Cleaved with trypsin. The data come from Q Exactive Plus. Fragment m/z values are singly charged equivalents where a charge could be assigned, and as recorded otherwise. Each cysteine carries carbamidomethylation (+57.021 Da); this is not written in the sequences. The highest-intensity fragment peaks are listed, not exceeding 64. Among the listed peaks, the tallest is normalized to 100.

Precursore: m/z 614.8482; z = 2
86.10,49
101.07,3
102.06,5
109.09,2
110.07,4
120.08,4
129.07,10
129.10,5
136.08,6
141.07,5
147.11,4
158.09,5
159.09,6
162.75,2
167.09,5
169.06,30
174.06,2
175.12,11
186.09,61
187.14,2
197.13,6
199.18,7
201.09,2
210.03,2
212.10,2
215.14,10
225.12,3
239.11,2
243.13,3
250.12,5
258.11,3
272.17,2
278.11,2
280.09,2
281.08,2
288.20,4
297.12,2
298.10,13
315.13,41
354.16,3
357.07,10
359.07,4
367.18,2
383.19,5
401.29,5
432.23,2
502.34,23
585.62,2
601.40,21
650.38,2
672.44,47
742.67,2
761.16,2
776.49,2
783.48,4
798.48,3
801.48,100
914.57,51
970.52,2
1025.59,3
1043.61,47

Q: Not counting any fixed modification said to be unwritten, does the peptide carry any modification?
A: The answer is no.

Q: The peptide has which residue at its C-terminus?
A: Arginine, written R.

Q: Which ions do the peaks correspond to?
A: y1 +R = 175.12, y2 +L = 288.20, y3 +L = 401.29, y4 +T = 502.34, y5 +V = 601.40, y6 +A = 672.44, y7 +E = 801.48, y8 +I = 914.57, y9 +E = 1043.61, b2 +GQ = 186.09, b3 +E = 315.13, y7-18 = 783.48, b2-17 = 169.06, b3-18 = 297.12, b3-17 = 298.10, a2 = 158.09, int TL-28 = 187.14, int TL-18 = 197.13, int EA = 201.09, int TL = 215.14, int EI-18 = 225.12, int EI = 243.13, int QE = 258.11, L/I immonium = 86.10, Q immonium = 101.07, E immonium = 102.06

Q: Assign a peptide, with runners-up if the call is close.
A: GQEIEAVTLLR
Probability: 99%

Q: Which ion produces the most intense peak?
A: mz=801.48; ion=y7; description=the last 7 residues (EAVTLLR), charge 1+